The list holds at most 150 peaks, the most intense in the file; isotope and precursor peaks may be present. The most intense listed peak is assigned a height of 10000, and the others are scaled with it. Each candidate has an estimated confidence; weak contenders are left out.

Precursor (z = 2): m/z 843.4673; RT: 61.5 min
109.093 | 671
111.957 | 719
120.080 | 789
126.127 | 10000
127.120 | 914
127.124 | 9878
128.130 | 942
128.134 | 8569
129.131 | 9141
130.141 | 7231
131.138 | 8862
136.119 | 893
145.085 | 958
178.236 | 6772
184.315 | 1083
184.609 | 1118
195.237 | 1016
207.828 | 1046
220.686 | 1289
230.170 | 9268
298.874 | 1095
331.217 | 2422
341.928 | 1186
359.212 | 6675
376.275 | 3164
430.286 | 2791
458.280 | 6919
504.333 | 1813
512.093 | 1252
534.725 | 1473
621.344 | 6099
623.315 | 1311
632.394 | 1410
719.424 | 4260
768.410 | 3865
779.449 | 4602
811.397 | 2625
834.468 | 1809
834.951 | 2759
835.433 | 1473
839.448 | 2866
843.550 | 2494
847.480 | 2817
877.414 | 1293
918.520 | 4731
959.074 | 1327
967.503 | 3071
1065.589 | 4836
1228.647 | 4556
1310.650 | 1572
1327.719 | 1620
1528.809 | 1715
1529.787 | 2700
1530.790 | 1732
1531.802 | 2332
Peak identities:
376.275  y1
504.333  y2
632.394  y3
719.424  y4
847.480  y5
918.520  y6
1065.589  y7
1228.647  y8
1327.719  y9
359.212  b1
458.280  b2
621.344  b3
768.410  b4
839.448  b5
967.503  b6
1310.650  b9
331.217  a1
430.286  a2
834.951  precursor-NH3^2+
120.080  imm. F
230.170  cleaved tag
126.127  reporter ion
127.120  reporter ion
127.124  reporter ion
128.130  reporter ion
128.134  reporter ion
129.131  reporter ion
130.141  reporter ion
131.138  reporter ion
Sequence: [TMT6plex]-EVYFAQSQQK[TMT6plex] (0.99)
Calculated mass: 1684.9190 Da | Precursor error: +0.6 ppm | Cleavage: one end was not made by the enzyme | Stretches of unproven order: none

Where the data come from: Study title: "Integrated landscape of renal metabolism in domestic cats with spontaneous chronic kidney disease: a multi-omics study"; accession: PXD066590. The sample was prepared from Felis catus. Conditions of this sample: material: kidney cortex. The peptides come from proteins digested with trypsin. The spectra were recorded on Orbitrap Fusion Lumos.